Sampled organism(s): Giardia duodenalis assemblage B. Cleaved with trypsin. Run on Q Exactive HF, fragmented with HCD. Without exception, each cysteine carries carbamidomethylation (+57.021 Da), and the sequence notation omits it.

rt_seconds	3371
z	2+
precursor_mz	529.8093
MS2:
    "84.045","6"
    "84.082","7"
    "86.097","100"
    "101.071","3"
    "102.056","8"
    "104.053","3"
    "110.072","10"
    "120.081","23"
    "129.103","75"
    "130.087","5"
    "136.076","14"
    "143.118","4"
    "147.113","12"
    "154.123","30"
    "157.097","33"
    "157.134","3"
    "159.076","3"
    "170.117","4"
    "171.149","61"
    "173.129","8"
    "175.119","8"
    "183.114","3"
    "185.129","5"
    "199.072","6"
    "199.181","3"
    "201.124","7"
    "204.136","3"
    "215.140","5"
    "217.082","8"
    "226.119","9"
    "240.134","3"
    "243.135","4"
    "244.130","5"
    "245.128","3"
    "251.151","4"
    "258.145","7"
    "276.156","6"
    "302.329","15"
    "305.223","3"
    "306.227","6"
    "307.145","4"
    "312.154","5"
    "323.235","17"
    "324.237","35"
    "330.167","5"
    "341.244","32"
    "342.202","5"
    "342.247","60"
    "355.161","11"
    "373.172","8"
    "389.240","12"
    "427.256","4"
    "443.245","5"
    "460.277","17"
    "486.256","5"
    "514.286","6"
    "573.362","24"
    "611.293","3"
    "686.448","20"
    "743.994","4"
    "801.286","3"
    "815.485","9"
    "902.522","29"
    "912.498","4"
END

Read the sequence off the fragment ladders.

The precursor appears at m/z 529.8093 with charge 2+; its neutral mass is 1057.604 Da.

Starting from water plus a proton (19.018), the y series reads from the C-terminus:
y1 147.113: +128.095 = K
y2 276.156: +129.043 = E
y3 389.240: +113.084 = L/I
y4 460.277: +71.037 = A
y5 573.362: +113.085 = L/I
y6 686.448: +113.086 = L/I
y7 815.485: +129.037 = E
y8 902.522: +87.037 = S
Beyond the last y ion, up to the whole peptide (MH+): 156.09 = a mass that would fit R, or G + V

The b series goes from the N-terminus, and its starting value is a proton (1.007):
b? 157.097: +156.090 = a mass that would fit R, or G + V
b? 244.130: +87.033 = S
b? 373.172: +129.042 = E
b? 486.256: +113.084 = L/I
b? 912.498: +426.242 = a gap that this step does not resolve
The gap from the last b ion to the whole peptide (MH+, less water) is 128.10, which corresponds to K

Reading, N- to C-terminus: <gap 156.090>SELLALEK (unresolved stretches are given as masses). Each L may be isoleucine.

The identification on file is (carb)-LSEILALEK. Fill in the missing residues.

156.090: (carb)-L, 156.090 by calculation
Its calculated mass is 1057.602 Da, and the precursor gives 1057.604.

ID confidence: 0.90
Assigned peaks:
- 84.045: imm E-H2O
- 84.082: imm K-NH3
- 86.097: imm L/I
- 102.056: imm E
- 129.103: a1
- 130.087: y1-NH3
- 147.113: y1
- 157.097: b1
- 157.134: int LA-CO
- 185.129: int LA
- 199.072: int SE-H2O
- 215.140: int EI-CO
- 217.082: int SE
- 226.119: b2-H2O
- 243.135: int EI
- 244.130: b2
- 258.145: y2-H2O
- 276.156: y2
- 312.154: int SEI-H2O
- 330.167: int SEI
- 355.161: b3-H2O
- 373.172: b3
- 389.240: y3
- 427.256: int EILA
- 460.277: y4
- 486.256: b4
- 573.362: y5
- 686.448: y6
- 815.485: y7
- 902.522: y8
- 912.498: b8